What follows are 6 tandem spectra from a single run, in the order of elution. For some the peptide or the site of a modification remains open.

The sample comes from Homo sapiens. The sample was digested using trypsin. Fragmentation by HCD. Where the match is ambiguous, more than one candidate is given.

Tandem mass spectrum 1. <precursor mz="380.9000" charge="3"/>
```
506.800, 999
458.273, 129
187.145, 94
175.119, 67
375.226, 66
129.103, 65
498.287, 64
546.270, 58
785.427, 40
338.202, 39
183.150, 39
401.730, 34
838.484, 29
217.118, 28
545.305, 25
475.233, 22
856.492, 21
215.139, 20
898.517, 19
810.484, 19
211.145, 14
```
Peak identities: {"175.119": "y_1 +R", "545.305": "y_4 +LQE", "401.730": "y_6^2+ +TR", "458.273": "y_7^2+ +L", "506.800": "y_8^2+ +P", "338.202": "y_8^3+", "785.427": "y_6-NH3", "898.517": "y_7-NH3", "498.287": "y_8-NH3^2+", "375.226": "prec-NH3^3+", "183.150": "PL-CO internal", "187.145": "LT-CO internal", "211.145": "PL internal", "215.139": "LT internal"}
Proposed peptide: KPLTRLQER
Conf.: 99%
Chemical formula: C49H89N17O14
Calculated mass: 1139.6775 Da
Error: +0.6 ppm
Neutral mass: 1139.678 Da
Stretches of unproven order: T4-R5, L6-E8

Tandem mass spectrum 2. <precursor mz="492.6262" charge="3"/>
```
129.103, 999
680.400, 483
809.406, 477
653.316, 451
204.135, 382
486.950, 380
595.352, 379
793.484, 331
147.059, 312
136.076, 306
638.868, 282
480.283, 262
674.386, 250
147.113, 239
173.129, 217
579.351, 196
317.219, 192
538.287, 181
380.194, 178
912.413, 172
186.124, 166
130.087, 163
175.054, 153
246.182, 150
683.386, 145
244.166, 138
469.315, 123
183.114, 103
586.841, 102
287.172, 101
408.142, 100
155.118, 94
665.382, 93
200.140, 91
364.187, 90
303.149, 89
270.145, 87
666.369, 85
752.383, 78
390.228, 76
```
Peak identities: {"147.113": "y_1 +K", "204.135": "y_2 +G", "317.219": "y_3 +L", "480.283": "y_4 +Y", "579.351": "y_5 +V", "680.400": "y_6 +T", "793.484": "y_7 +L", "595.352": "y_11^2+", "638.868": "y_12^2+ +S", "674.386": "y_13^2+ +A", "200.140": "b_2 +KA", "287.172": "b_3 +S", "683.386": "b_7", "665.382": "b_13^2+", "129.103": "y_1-H2O", "130.087": "y_1-NH3", "186.124": "y_2-H2O", "586.841": "y_11-NH3^2+", "183.114": "b_2-NH3", "270.145": "b_3-NH3", "390.228": "b_8-NH3^2+", "486.950": "prec-NH3^3+", "364.187": "TVY internal", "136.076": "imm Y"}
Proposed peptide: KASPNGKLTVYLGK
Conf.: 99%
Chemical formula: C67H114N18O19
Calculated mass: 1474.8508 Da
Error: +4.1 ppm
Neutral mass: 1474.857 Da
Stretches of unproven order: P4-K7

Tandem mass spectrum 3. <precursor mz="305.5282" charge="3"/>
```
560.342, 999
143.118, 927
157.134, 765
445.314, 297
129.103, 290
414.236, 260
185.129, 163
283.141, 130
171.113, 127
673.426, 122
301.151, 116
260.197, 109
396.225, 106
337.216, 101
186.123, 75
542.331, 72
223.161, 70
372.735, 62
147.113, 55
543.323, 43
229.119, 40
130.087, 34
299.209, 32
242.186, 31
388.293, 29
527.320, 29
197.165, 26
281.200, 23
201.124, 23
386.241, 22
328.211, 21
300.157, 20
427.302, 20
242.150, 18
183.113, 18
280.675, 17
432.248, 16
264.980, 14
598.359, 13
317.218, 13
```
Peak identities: {"147.113": "y_1 +K", "260.197": "y_2 +L", "388.293": "y_3 +K", "445.314": "y_4 +G", "223.161": "y_4^2+", "560.342": "y_5 +D", "280.675": "y_5^2+", "673.426": "y_6 +L", "337.216": "y_6^2+", "372.735": "y_7^2+ +A", "171.113": "b_2 +GL", "242.150": "b_3 +A", "129.103": "y_1-H2O", "130.087": "y_1-NH3", "242.186": "y_2-H2O", "427.302": "y_4-H2O", "542.331": "y_5-H2O", "328.211": "y_6-H2O^2+", "143.118": "a_2", "157.134": "LA-CO internal", "185.129": "LA internal", "186.123": "GK internal", "201.124": "LD-CO internal", "229.119": "LD internal", "299.209": "GKL internal", "300.157": "ALD internal", "301.151": "DGK internal", "414.236": "LDGK internal"}
Proposed peptide: GLALDGKLK
Conf.: 70%
Other candidates: GIALDGKIK (30%)
Mass alone cannot separate the I and L versions.
Neutral mass: 913.563 Da

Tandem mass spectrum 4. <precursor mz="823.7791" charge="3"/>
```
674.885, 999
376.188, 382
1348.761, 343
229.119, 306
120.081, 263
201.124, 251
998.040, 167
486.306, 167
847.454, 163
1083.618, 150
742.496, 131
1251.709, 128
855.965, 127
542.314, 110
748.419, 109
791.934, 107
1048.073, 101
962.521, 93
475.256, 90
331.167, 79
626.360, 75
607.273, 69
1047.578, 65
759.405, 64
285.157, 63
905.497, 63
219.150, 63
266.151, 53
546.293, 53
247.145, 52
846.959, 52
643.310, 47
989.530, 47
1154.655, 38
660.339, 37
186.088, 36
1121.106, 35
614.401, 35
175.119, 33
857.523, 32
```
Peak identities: {"175.119": "y_1 +R", "486.306": "y_4 +PLT", "614.401": "y_5 +K", "742.496": "y_6 +K", "857.523": "y_7 +D", "1083.618": "y_9 +PE", "542.314": "y_9^2+", "1154.655": "y_10 +A", "1251.709": "y_11 +P", "626.360": "y_11^2+", "1348.761": "y_12 +P", "674.885": "y_12^2+", "748.419": "y_13^2+ +F", "791.934": "y_14^2+ +S", "855.965": "y_15^2+ +Q", "905.497": "y_16^2+ +V", "962.521": "y_17^2+ +N", "998.040": "y_18^2+ +A", "1047.578": "y_19^2+ +V", "1121.106": "y_20^2+ +F", "229.119": "b_2 +DL", "376.188": "b_3 +F", "475.256": "b_4 +V", "546.293": "b_5 +A", "660.339": "b_6 +N", "759.405": "b_7 +V", "846.959": "y_15-H2O^2+", "847.454": "y_15-NH3^2+", "989.530": "y_18-NH3^2+", "643.310": "b_6-NH3", "201.124": "a_2", "186.088": "AN internal", "219.150": "FV-CO internal", "247.145": "FV internal", "266.151": "PPA internal", "285.157": "VAN internal", "607.273": "PPAPED internal", "120.081": "imm F", "1048.073": "y_19^2+ isotope"}
Proposed peptide: DLFVANVQSFPPAPEDKKPLTR
Conf.: 99%
Chemical formula: C113H177N29O33
Calculated mass: 2468.3064 Da
Error: +3.7 ppm
Neutral mass: 2468.315 Da
Stretches of unproven order: D1-L2, P14-E15, P19-T21

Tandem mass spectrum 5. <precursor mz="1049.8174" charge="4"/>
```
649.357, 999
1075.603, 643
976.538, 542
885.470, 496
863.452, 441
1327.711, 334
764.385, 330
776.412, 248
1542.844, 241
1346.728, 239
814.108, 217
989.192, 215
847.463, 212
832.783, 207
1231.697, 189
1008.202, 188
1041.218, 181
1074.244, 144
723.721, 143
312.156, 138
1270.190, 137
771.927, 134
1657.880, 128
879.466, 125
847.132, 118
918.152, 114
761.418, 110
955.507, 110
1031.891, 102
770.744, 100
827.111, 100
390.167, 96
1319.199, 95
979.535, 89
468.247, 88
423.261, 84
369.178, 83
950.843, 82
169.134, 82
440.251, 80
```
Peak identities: {"423.261": "y_3 +YLK", "649.357": "y_5 +PE", "764.385": "y_6 +D", "863.452": "y_7 +V", "976.538": "y_8 +L", "1075.603": "y_9 +V", "1231.697": "y_11 +GV", "1346.728": "y_12 +D", "1542.844": "y_14 +PV", "771.927": "y_14^2+", "1657.880": "y_15 +D", "776.412": "b_21^3+", "814.108": "b_22^3+ +L", "1270.190": "b_23^2+ +V", "847.132": "b_23^3+", "1327.711": "b_24^2+ +D", "885.470": "b_24^3+", "950.843": "b_26^3+ +PV", "989.192": "b_27^3+ +D", "1008.202": "b_28^3+ +G", "1041.218": "b_29^3+ +V", "1074.244": "b_30^3+ +V", "1319.199": "b_24-NH3^2+", "312.156": "VDP internal", "369.178": "PVDG internal", "390.167": "PEY internal", "468.247": "PVDGV internal", "847.463": "b_23^3+ isotope"}
Proposed peptide: ASPNGKLTVYLGKRDFVDHIDLVDPVDGVVLVDPEYLK
Conf.: 90%
Chemical formula: C192H303N47O58
Calculated mass: 4195.2205 Da
Error: +4.8 ppm
Neutral mass: 4195.240 Da
Stretches of unproven order: A1-D21, P25-V26, P34-E35, Y36-K38

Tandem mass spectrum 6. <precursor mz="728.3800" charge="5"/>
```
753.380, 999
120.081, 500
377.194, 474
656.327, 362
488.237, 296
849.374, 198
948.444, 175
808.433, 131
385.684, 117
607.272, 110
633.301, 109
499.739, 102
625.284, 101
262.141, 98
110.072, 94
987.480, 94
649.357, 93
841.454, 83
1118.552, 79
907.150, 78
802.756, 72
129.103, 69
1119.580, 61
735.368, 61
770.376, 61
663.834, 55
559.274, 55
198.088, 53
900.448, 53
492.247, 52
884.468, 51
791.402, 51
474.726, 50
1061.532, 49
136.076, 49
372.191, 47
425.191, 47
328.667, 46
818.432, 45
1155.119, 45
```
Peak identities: {"262.141": "y_2 +DK", "488.237": "y_4 +PE", "559.274": "y_5 +A", "656.327": "y_6 +P", "328.667": "y_6^2+", "753.380": "y_7 +P", "900.448": "y_8 +F", "987.480": "y_9 +S", "377.194": "b_3 +YGR", "849.374": "b_7", "425.191": "b_7^2+", "948.444": "b_8 +V", "474.726": "b_8^2+", "1061.532": "b_9 +L", "1118.552": "b_10 +G", "818.432": "b_14^2+", "1155.119": "b_20^2+", "884.468": "b_23^3+ +N(deam)VQ", "129.103": "y_1-H2O", "735.368": "y_7-H2O", "492.247": "PPAPE internal", "607.272": "PPAPED internal", "120.081": "imm F", "136.076": "imm Y"}
Proposed peptide: YGREDLDVLGLTFRKDLFVAN(deam)VQSFPPAPEDK
Conf.: 55%
Other candidates: YGREDLDVLGLTFRKDLFVANVQ(deam)SFPPAPEDK (25%); YGREDLDVLGLTFRKDLFVANVQSFPPAPEDK via the M+1 peak (10%)
Neutral mass: 3636.864 Da